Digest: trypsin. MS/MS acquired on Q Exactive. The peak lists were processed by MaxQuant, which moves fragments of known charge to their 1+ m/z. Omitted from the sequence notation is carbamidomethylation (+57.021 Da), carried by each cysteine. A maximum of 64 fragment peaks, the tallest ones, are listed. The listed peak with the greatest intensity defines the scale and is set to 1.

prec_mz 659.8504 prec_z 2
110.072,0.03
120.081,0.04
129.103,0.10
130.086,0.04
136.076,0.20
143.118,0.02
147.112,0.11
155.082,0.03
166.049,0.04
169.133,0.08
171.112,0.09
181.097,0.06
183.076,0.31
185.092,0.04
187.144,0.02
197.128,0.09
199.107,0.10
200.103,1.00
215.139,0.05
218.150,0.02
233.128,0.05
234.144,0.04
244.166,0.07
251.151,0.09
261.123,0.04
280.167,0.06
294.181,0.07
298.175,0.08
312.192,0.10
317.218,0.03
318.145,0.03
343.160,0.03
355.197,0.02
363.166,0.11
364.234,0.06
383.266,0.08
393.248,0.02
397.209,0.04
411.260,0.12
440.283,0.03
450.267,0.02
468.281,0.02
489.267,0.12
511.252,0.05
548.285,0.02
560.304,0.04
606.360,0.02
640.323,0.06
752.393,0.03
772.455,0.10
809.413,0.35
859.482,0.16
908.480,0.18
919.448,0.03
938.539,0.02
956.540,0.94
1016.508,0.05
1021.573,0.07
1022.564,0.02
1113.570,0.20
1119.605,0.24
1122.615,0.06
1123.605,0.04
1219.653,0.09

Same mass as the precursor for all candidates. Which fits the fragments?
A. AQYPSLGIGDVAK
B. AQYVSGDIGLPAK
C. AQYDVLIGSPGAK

A. b and y ions with a match: 11 for A, 7 for B and 7 for C.

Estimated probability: 99%
Peak labels:
* 129.103 = y1-H2O
* 130.086 = y1-NH3
* 136.076 = immonium Y
* 143.118 = internal-LG-CO
* 147.112 = y1
* 171.112 = internal-LG
* 183.076 = b2-NH3
* 185.092 = internal-PS
* 200.103 = b2
* 218.150 = y2
* 233.128 = internal-YP-CO
* 261.123 = internal-YP
* 280.167 = internal-PSL-H2O
* 298.175 = internal-PSL
* 317.218 = y3
* 343.160 = internal-GIGD
* 355.197 = internal-PSLG
* 363.166 = b3
* 468.281 = internal-PSLGI
* 489.267 = y5
* 560.304 = y11^2
* 772.455 = y8
* 859.482 = y9
* 956.540 = y10
* 1119.605 = y11